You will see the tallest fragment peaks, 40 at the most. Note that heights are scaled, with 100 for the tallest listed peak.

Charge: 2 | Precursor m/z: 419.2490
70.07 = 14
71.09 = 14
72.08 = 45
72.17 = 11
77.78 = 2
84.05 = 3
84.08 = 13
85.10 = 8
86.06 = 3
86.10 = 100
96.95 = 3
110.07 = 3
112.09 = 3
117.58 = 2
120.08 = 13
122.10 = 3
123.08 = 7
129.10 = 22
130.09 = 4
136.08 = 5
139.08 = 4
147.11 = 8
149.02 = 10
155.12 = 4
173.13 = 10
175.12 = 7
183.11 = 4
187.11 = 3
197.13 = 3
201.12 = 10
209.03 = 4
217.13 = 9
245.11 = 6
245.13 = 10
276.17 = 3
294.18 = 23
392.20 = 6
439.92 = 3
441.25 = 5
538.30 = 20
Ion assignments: 86.10 [imm. L/I] | 72.08 [imm. V] | 294.18 [y2] | 129.10 [y1-H2O] | 538.30 [y4] | 70.07 [imm. P] | 120.08 [imm. F] | 84.08 [imm. K-NH3] | 173.13 [a2] | 245.13 [int. PF] | 201.12 [b2] | 217.13 [int. PF-CO] | 147.11 [y1] | 392.20 [int. PFF] | 441.25 [y3] | 183.11 [b2-H2O] | 130.09 [y1-NH3] | 187.11 [int. SV] | 276.17 [y2-H2O] | 197.13 [int. VP]
Peptide call: LSVPFFK [0.99]
Modifications: none; Chemical formula: C43H64N8O9; Theoretical neutral mass: 836.4796 Da; Bond coverage: 5 of 6; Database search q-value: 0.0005

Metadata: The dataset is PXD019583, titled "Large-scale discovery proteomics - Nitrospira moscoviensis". The sample derives from Nitrospira moscoviensis. Sample details: strain: M-1; genome: NZ_CP011801.1; material: cells; medium: NOB mineral salts medium with nitrite; setting: membrane bioreactor, steady state; extract: membrane protein fraction (DDM solubilised). The digesting enzyme was trypsin. MS/MS acquired on Q Exactive.